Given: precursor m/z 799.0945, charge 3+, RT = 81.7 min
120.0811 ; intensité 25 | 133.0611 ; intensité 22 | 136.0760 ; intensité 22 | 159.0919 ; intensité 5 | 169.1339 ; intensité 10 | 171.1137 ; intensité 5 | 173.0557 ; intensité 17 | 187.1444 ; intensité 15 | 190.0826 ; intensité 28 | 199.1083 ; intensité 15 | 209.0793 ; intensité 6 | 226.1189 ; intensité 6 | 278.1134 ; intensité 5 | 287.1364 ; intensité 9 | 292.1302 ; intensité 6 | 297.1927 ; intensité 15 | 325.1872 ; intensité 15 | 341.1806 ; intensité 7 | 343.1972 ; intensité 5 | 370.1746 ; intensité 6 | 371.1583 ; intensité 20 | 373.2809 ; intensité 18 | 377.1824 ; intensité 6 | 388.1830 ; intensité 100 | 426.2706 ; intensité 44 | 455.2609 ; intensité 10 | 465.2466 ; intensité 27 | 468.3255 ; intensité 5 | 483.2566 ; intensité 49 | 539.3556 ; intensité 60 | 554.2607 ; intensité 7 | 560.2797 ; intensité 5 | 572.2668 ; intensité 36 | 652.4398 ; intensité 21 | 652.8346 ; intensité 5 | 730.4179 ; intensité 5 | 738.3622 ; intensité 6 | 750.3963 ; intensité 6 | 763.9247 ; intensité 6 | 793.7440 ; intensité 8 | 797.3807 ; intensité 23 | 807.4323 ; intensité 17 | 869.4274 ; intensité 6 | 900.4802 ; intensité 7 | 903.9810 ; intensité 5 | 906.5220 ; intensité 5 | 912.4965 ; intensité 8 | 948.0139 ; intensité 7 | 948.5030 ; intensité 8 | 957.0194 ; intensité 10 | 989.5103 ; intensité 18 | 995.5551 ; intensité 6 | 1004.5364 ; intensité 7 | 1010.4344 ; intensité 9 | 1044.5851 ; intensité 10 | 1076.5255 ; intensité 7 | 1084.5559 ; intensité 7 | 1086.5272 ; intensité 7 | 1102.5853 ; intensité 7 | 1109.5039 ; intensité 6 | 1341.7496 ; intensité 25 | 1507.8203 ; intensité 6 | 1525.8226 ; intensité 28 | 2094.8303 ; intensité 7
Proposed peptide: ASAGPVPGAVVIAEGLHPSLPSPTGN
How sure: 90%
Mods: none
Molecular formula: C106H171N29O34
Share of listed intensity explained: 48%
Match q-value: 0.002
Protein: TBC1 domain family, member 10b (Predicted) (Tbc1d10b, A6I9M3)
Position in protein: 669-694
Organism: Rattus norvegicus
Measured neutral mass: 2394.262 Da
Specificity: one end was not made by the enzyme
Residues the ladder does not order: A1-G4, P5-V6, P7-V10, I12-H17, P18-L20, P21-S22, P23-T24
Fragment annotation: y1 = 133.06 | int. AV = 171.11 | y2-NH3 = 173.06 | y2 = 190.08 | int. PT = 199.11 | int. AGP = 226.12 | b4 = 287.14 | int. AGPV = 325.19 | y4-H2O = 370.17 | y4-NH3 = 371.16 | y4 = 388.18 | a6 = 455.26 | b6-H2O = 465.25 | b6 = 483.26 | y6-H2O = 554.26 | y6 = 572.27 | b17²⁺ = 763.92 | b10 = 807.43 | y9 = 869.43 | b11 = 906.52 | b20²⁺ = 912.50 | y20-H2O²⁺ = 948.01 | y20-NH3²⁺ = 948.50 | y20²⁺ = 957.02 | b22-H2O²⁺ = 995.56 | b22²⁺ = 1004.54

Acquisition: Derived from Rattus norvegicus. Biotin-treated DIV14 neurons expressing BirA* fusions; streptavidin bead capture, on-bead reduction, alkylation and trypsin digestion, C18 ZipTip cleanup; nanoLC on 15-cm EasySpray C18, 90-min gradient, Q Exactive Plus data-dependent top-10 HCD, spectral counting. Experimental condition: strain: Sprague-Dawley; material: primary hippocampal neurons; extract: streptavidin pull-down of biotinylated proteins. Digested with trypsin. MS/MS fragmentation: HCD.